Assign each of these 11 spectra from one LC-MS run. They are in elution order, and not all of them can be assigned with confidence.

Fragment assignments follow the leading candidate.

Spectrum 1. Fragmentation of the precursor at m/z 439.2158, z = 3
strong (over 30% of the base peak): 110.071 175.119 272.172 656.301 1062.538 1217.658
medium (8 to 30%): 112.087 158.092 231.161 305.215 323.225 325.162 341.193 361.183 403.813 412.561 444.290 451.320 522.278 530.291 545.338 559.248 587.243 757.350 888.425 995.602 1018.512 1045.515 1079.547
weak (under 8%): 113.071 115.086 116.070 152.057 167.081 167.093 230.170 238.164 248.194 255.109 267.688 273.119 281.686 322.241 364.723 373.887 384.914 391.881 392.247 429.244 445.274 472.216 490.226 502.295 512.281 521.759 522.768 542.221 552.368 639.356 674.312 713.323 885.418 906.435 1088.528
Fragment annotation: 112.087 immonium R-NH3 | 158.092 y1-NH3 | 175.119 y1 | 231.161 b1 2+ | 273.119 y2-NH3 | 281.686 b2 2+ | 305.215 cleaved tag | 361.183 y3 | 364.723 b4-H3PO4 2+ | 429.244 b5-H3PO4 2+ | 472.216 y4-H2O | 490.226 y4 | 522.278 b7-H3PO4 2+ | 545.338 b2-NH3 | 559.248 y5-H3PO4 | 656.301 y6-H3PO4 | 757.350 y7-H3PO4
Potential peptides:
* [+304.2071]-RTPS[+79.9663]EADR (almost certain)

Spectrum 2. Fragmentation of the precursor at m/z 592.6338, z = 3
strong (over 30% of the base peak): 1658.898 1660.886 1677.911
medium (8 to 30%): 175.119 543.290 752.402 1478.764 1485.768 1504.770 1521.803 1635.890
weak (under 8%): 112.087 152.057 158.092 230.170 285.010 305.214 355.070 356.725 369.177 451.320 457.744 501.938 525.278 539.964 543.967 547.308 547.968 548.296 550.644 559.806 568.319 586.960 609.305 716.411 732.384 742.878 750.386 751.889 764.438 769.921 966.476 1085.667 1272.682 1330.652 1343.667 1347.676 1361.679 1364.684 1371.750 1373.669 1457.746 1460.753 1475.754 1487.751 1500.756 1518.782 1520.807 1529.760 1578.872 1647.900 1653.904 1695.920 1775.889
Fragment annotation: 112.087 immonium R-NH3 | 158.092 y1-NH3 | 175.119 y1 | 305.214 cleaved tag | 457.744 y8 2+ | 525.278 y5-H2O | 543.290 y5 | 568.319 b7-H3PO4 2+ | 586.960 precursor-NH3 3+ | 609.305 y11-H3PO4 2+ | 752.402 b11-H3PO4 2+ | 764.438 b4-H3PO4 | 1330.652 b8 | 1775.889 precursor
Potential peptides:
* [+304.2071]-RSFS[+79.9663]SQRPGVDR (about even)
* [+304.2071]-RS[+79.9663]FSSQRPGVDR (about even)
Positional isomers that this scan does not fully resolve.

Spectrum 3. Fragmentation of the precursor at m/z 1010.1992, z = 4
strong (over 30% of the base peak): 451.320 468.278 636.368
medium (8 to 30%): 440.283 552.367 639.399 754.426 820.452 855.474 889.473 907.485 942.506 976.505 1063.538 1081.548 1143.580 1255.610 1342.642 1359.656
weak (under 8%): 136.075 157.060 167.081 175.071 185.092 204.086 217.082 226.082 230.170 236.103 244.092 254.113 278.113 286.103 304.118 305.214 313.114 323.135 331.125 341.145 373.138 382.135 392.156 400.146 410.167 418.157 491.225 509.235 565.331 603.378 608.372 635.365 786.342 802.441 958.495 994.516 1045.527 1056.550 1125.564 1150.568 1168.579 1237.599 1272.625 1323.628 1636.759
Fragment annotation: 136.075 immonium Y | 157.060 internal SS-H2O | 167.081 internal PS-H2O | 175.071 internal SS | 185.092 internal PS | 217.082 internal SE | 278.113 internal NY | 305.214 cleaved tag | 313.114 internal ESN-H2O | 331.125 internal ESN | 418.157 internal SESN | 440.283 a1 | 451.320 y1 | 468.278 b1 | 552.367 y2 | 565.331 b2 | 608.372 a3 | 636.368 b3 | 639.399 y3 | 754.426 y4 | 802.441 b5-H2O | 820.452 b5 | 855.474 y5 | 889.473 b6-H2O | 907.485 b6 | 942.506 y6 | 976.505 b7-H2O | 994.516 b7 | 1056.550 y7 | 1063.538 b8-H2O | 1081.548 b8 | 1125.564 y8-H2O | 1143.580 y8 | 1150.568 b9-H2O | 1168.579 b9 | 1237.599 b10-H2O | 1255.610 b10 | 1272.625 y9 | 1342.642 b11 | 1359.656 y10 | 1636.759 y12
Potential peptides:
* [+304.2071]-YPAPSSSSSSSSSSSSSS[+79.9663]PSSVNYSESNSTDSTK[+304.2071] (less likely)
* [+304.2071]-YPAPSSSSSSSS[+79.9663]SSSSSSPSSVNYSESNSTDSTK[+304.2071] (less likely)
* [+304.2071]-YPAPSSSSSSSSS[+79.9663]SSSSSPSSVNYSESNSTDSTK[+304.2071] (less likely)
* [+304.2071]-YPAPSSSSSSSSSSSSS[+79.9663]SPSSVNYSESNSTDSTK[+304.2071] (less likely)
Positional isomers that this scan does not fully resolve.

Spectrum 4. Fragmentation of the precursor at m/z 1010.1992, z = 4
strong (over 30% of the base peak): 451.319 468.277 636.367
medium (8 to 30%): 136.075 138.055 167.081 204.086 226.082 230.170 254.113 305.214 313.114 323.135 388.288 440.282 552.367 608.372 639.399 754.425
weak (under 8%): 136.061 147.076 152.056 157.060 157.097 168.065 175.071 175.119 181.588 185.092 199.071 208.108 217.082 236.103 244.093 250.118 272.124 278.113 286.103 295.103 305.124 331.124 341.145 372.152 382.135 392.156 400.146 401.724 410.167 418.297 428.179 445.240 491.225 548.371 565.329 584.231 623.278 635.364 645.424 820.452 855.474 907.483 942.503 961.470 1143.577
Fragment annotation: 136.075 immonium Y | 147.076 internal SS-CO | 157.060 internal SS-H2O | 157.097 internal PS-CO | 167.081 internal PS-H2O | 175.071 internal SS | 185.092 internal PS | 199.071 internal SE-H2O | 217.082 internal SE | 250.118 internal NY-CO | 254.113 internal PSS-H2O | 272.124 internal PSS | 278.113 internal NY | 305.214 cleaved tag | 313.114 internal ESN-H2O | 331.124 internal ESN | 440.282 a1 | 451.319 y1 | 468.277 b1 | 552.367 y2 | 565.329 b2 | 608.372 a3 | 636.367 b3 | 639.399 y3 | 754.425 y4 | 820.452 b5 | 855.474 y5 | 907.483 b6 | 942.503 y6 | 1143.577 y8
Potential peptides:
* [+304.2071]-YPAPSSSSSSSSSSSSSS[+79.9663]PSSVNYSESNSTDSTK[+304.2071] (less likely)
* [+304.2071]-YPAPSSS[+79.9663]SSSSSSSSSSSPSSVNYSESNSTDSTK[+304.2071] (less likely)
* [+304.2071]-YPAPSSSS[+79.9663]SSSSSSSSSSPSSVNYSESNSTDSTK[+304.2071] (less likely)
Positional isomers that this scan does not fully resolve.

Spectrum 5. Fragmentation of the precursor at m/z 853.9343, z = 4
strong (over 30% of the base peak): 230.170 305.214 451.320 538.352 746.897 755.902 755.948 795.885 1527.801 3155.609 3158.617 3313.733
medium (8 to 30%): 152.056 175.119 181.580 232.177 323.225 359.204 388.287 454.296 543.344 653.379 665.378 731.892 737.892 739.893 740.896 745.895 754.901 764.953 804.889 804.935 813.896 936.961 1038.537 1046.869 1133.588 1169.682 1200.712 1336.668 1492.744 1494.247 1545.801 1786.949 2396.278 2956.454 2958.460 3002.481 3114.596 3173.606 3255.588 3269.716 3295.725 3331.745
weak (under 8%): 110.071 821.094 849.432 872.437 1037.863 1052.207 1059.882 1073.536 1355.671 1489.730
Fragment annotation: 305.214 cleaved tag | 451.320 y1 | 454.296 b3-H3PO4 2+ | 538.352 y2 | 543.344 y4 2+ | 653.379 y3 | 665.378 y6 2+ | 849.432 precursor-H2O 4+ | 872.437 b10-H3PO4 2+ | 936.961 b11-H3PO4 2+ | 1073.536 y13 2+ | 1169.682 b5-H3PO4 | 1200.712 y5 | 1492.744 b7-H2O | 1527.801 b8-H3PO4
Potential peptides:
* [+304.2071]-K[+304.2071]TS[+79.9663]FDENDSEELEDK[+304.2071]DSK[+304.2071] (more likely than not)
* [+304.2071]-K[+304.2071]T[+79.9663]SFDENDSEELEDK[+304.2071]DSK[+304.2071] (less likely)
Positional isomers that this scan does not fully resolve.

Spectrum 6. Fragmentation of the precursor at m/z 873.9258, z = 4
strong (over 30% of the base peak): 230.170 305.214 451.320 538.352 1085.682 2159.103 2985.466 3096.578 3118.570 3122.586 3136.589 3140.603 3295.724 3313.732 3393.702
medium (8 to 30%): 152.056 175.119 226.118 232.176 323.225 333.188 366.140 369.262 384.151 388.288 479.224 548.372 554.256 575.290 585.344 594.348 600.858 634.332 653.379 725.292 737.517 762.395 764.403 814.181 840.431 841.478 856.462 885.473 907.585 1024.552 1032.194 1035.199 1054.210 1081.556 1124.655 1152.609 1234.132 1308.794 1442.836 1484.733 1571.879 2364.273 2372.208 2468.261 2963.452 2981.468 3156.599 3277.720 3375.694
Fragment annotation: 305.214 cleaved tag | 369.262 b1 2+ | 451.320 y1 | 538.352 y2 | 585.344 b5-H3PO4 2+ | 600.858 y5 2+ | 634.332 b5 2+ | 653.379 y3 | 737.517 b1 | 764.403 b8-H3PO4 2+ | 885.473 y10-H3PO4 2+ | 907.585 b3-H3PO4 | 1085.682 y4 | 1442.836 y7 | 1571.879 y8
Potential peptides:
* [+304.2071]-K[+304.2071]TS[+79.9663]FDENDS[+79.9663]EELEDK[+304.2071]DSK[+304.2071] (more likely than not)
* [+304.2071]-K[+304.2071]T[+79.9663]SFDENDS[+79.9663]EELEDK[+304.2071]DSK[+304.2071] (less likely)
Positional isomers that this scan does not fully resolve.

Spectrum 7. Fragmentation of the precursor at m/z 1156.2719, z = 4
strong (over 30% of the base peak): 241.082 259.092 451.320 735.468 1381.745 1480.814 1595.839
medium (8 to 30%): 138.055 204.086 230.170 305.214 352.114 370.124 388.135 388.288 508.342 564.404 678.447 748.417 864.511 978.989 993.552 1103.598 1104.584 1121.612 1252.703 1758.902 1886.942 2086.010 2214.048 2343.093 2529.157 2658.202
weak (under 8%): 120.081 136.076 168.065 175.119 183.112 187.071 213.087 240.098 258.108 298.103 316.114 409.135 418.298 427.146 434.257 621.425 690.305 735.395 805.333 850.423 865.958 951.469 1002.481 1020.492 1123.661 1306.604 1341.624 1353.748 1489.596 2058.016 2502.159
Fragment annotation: 136.076 immonium Y | 187.071 internal EG | 240.098 internal QE-H2O | 241.082 internal EE-H2O | 258.108 internal QE | 259.092 internal EE | 298.103 internal EEG-H2O | 305.214 cleaved tag | 316.114 internal EEG | 370.124 internal EEE-H2O | 388.135 internal EEE | 434.257 b1 | 451.320 y1 | 564.404 y2 | 678.447 y3 | 735.468 y4 | 864.511 y5 | 978.989 b11-H3PO4 2+ | 993.552 y6 | 1103.598 y7-H2O | 1104.584 y7-NH3 | 1121.612 y7 | 1123.661 b4 | 1252.703 b5 | 1353.748 a6 | 1381.745 b6 | 1480.814 b7 | 1595.839 b8 | 1758.902 b9 | 2086.010 b12-H3PO4
Potential peptides:
* [+304.2071]-EK[+304.2071]QEEEVDYES[+79.9663]EEEGEEEEEEEVQEEGNIK[+304.2071] (almost certain)

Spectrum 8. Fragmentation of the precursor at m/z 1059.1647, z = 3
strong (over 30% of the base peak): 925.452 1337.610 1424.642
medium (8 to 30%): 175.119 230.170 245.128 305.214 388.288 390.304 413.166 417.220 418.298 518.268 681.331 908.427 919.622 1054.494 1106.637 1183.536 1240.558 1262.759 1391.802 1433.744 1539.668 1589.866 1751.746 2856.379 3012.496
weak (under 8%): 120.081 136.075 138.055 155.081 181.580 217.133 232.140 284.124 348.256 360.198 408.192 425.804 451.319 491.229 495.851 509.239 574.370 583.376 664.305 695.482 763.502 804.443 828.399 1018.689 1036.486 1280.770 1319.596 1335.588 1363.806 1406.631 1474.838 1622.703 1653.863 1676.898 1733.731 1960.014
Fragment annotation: 120.081 immonium F | 136.075 immonium Y | 155.081 internal PG | 175.119 y1 | 217.133 internal PF-CO | 232.140 y2 | 245.128 internal PF | 284.124 internal PGE | 305.214 cleaved tag | 360.198 y3 | 390.304 a1 | 408.192 internal PFY | 413.166 internal PGEE | 417.220 y4 | 418.298 b1 | 425.804 b2 2+ | 509.239 internal PFYT | 518.268 y5 | 574.370 b5-H3PO4 2+ | 664.305 y6-NH3 | 681.331 y6 | 828.399 y7 | 908.427 y8-NH3 | 919.622 b3-H3PO4 | 925.452 y8 | 1018.689 b4-H3PO4 | 1036.486 y9-H2O | 1054.494 y9 | 1183.536 y10 | 1240.558 y11 | 1262.759 b6-H3PO4 | 1319.596 y12-H2O | 1337.610 y12 | 1391.802 b7-H3PO4 | 1406.631 y13-H2O | 1424.642 y13 | 1539.668 y14 | 1622.703 y15-CH4SO | 1653.863 b9-H3PO4 | 1751.746 y16-CH4SO
Potential peptides:
* [+304.2071]-LK[+304.2071]S[+79.9663]VEDEM[+15.9949]DSPGEEPFYTGQGR (almost certain)

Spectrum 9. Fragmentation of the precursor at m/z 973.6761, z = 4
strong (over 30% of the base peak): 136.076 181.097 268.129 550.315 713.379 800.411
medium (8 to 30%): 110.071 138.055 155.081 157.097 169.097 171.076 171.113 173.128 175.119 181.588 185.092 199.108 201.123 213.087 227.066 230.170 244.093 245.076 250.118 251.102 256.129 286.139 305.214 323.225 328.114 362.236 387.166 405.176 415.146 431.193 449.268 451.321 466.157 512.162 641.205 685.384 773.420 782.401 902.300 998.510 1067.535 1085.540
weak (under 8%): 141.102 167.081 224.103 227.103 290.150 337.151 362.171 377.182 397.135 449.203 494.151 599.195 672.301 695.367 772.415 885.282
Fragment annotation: 136.076 immonium Y | 244.093 y2-H2O | 245.076 y2-NH3 | 256.129 internal SPA | 268.129 internal SPT-H2O | 286.139 internal SPT | 305.214 cleaved tag | 328.114 internal PDD | 362.171 internal PTY | 362.236 b1 | 405.176 internal SPGY | 415.146 internal SPDD | 449.203 internal TYSP | 449.268 b2 | 550.315 b3 | 685.384 a4 | 695.367 b4-H2O | 713.379 b4 | 772.415 a5 | 782.401 b5-H2O | 800.411 b5 | 902.300 y8-H3PO4 | 998.510 b7 | 1067.535 b8-H2O | 1085.540 b8
Potential peptides:
* [+304.2071]-GSTYSPTSPGYSPTSPTYSLTSPAISPDDS[+79.9663]DEEN (less likely)
* [+304.2071]-GSTYSPTSPGYSPTSPTYSLTSPAIS[+79.9663]PDDSDEEN (less likely)
* [+304.2071]-GSTYSPTSPGYS[+79.9663]PTSPTYSLTSPAISPDDSDEEN (less likely)
* [+304.2071]-GSTYSPTSPGYSPTS[+79.9663]PTYSLTSPAISPDDSDEEN (less likely)
Positional isomers that this scan does not fully resolve.

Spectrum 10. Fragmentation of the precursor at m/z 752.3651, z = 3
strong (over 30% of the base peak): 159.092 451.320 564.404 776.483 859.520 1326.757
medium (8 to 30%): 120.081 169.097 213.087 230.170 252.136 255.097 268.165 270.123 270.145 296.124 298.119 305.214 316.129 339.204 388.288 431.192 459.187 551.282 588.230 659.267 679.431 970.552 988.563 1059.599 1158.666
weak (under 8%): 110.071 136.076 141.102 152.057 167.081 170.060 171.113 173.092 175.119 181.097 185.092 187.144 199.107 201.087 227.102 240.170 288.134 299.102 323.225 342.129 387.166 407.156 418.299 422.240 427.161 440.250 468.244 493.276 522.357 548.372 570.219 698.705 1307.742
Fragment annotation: 141.102 internal PA-CO | 159.092 immonium W | 169.097 internal PA | 171.113 internal AV | 173.092 internal AT | 181.097 internal TP-H2O | 185.092 internal PD-CO | 199.107 internal TP | 201.087 internal EA | 213.087 internal PD | 252.136 internal ATP-H2O | 255.097 b2-H2O | 268.165 internal PAV | 270.145 internal ATP | 288.134 internal EW-CO | 298.119 internal EW-H2O | 305.214 cleaved tag | 316.129 internal EW | 339.204 internal PAVA | 387.166 internal WEA | 431.192 a3 | 451.320 y1 | 459.187 b3 | 468.244 internal PAVAE | 564.404 y2 | 570.219 b4-H2O | 588.230 b4 | 659.267 b5 | 679.431 y3 | 776.483 y4 | 859.520 y5-H3PO4 | 988.563 y6-H3PO4 | 1059.599 y7-H3PO4 | 1158.666 y8-H3PO4 | 1326.757 y10-H3PO4
Potential peptides:
* [+42.0106]-TEWEAATPAVAET[+79.9663]PDIK[+304.2071] (almost certain)

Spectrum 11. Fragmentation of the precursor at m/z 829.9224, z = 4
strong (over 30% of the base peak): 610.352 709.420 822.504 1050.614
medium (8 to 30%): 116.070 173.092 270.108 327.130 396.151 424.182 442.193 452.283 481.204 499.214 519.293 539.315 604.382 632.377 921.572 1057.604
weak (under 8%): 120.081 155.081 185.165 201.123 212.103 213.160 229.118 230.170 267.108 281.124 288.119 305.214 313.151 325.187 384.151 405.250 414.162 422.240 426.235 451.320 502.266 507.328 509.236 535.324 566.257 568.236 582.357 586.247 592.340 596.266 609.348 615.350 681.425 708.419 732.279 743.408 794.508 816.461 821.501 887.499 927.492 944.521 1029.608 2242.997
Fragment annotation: 116.070 y1 | 120.081 immonium F | 155.081 y2-H2O | 173.092 y2 | 185.165 internal VL-CO | 201.123 internal LS | 212.103 internal GPG | 213.160 internal VL | 229.118 internal VE | 270.108 y3-H2O | 288.119 y3 | 305.214 cleaved tag | 313.151 internal PSAG | 325.187 internal PLN | 327.130 y4-H2O | 405.250 internal PPPL | 422.240 internal PPLN | 424.182 y5-H2O | 426.235 internal PSAGL | 442.193 y5 | 452.283 b1 | 481.204 y6-H2O | 499.214 y6 | 519.293 internal PPPLN | 535.324 internal PPLNL | 539.315 b2 | 568.236 y7-H2O | 582.357 a3 | 586.247 y7 | 592.340 b3-H2O | 610.352 b3 | 632.377 internal PPPLNL | 681.425 a4 | 709.420 b4 | 794.508 a5 | 822.504 b5 | 921.572 b6 | 1050.614 b7
Potential peptides:
* [+304.2071]-FSAVLVEPPPLNLPSAGLSS[+79.9663]QELSGPGDGP (less likely)
* [+304.2071]-FSAVLVEPPPLNLPSAGLS[+79.9663]SQELSGPGDGP (less likely)
* [+304.2071]-FSAVLVEPPPLNLPS[+79.9663]AGLSSQELSGPGDGP (less likely)
Positional isomers that this scan does not fully resolve.

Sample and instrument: The origin of the sample is Mus musculus. Sample details: material: chondrocytes; extract: phosphopeptide enriched (Fe-NTA); fraction: 05. The protease used was trypsin. Instrument | Orbitrap Fusion Lumos.